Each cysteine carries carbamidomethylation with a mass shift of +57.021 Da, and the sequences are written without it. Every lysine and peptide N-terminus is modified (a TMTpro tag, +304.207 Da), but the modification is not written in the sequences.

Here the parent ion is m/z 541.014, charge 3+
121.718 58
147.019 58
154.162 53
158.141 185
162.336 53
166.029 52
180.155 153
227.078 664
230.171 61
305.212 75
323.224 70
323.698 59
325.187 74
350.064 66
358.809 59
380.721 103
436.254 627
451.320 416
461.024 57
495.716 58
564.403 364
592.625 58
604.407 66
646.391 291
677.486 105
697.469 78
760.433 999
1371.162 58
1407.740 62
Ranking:
1. MPLNLALLK (confidence 90%)
Chemical formula: C63[13C]14H135N13[15N]4O17S; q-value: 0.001; Precursor neutral mass: 1620.020 Da
Peaks accounted for: 451.320 = y1, 564.403 = y2, 677.486 = y3, 436.254 = b1, 646.391 = b3, 760.433 = b4, 325.187 = int. PLN, 305.212 = cleaved tag

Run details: Protease used: trypsin. The instrument was Orbitrap Exploris 480. These are deconvoluted peaks, so an ion of higher charge, the precursor included, can appear at its 1+ m/z.